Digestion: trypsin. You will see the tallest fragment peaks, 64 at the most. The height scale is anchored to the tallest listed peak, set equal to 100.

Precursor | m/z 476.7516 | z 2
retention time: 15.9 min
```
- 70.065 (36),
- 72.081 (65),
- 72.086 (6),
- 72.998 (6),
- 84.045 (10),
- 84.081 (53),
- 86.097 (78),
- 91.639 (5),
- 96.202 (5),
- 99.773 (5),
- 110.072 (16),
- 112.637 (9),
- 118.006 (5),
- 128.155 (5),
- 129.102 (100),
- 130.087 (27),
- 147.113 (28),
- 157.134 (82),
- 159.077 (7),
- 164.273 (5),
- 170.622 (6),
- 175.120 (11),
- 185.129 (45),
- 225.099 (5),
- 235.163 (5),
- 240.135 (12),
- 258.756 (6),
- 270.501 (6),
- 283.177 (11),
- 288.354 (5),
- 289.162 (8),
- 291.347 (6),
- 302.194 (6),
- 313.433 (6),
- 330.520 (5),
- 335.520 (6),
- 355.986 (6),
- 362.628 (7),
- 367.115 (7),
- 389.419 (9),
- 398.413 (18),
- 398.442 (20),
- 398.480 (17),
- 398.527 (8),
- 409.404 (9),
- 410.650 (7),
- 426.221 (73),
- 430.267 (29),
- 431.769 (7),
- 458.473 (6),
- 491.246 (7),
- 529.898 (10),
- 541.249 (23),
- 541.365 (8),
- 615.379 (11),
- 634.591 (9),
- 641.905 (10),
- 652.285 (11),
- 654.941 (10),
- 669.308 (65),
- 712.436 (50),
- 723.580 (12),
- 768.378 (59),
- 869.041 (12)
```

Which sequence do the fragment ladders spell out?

The 2+ precursor ion, m/z 476.7516, has neutral mass 951.489 Da.

For the y series, read from the C-terminus and start from water plus a proton (19.018):
y1 175.120: +156.102 = R
y(n) 289.162: +114.042 = possibly N, or G + G
y(n) 426.221: +137.059 = H
y(n) 541.249: +115.028 = D
y(n) 669.308: +128.059 = Q
y(n) 768.378: +99.070 = V
From the last y ion to the whole peptide (MH+): 184.12 = tentatively A + L/I, order unknown

Sequence with mass gaps: <gap 184.12>VQDH<gap 114.042>R.

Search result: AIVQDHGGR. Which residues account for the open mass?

Gap 184.12 -> AI (184.121)
Gap 114.042 -> GG (114.043)
Peptide mass: 951.489 Da (calculated).

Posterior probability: 0.99
Annotation: 175.12 = y1, 289.16 = y3, 426.22 = y4, 541.25 = y5, 669.31 = y6, 768.38 = y7, 185.13 = b2, 652.29 = y6-NH3, 157.13 = a2, 72.08 = immonium V, 84.05 = immonium Q-NH3, 86.10 = immonium L/I, 110.07 = immonium H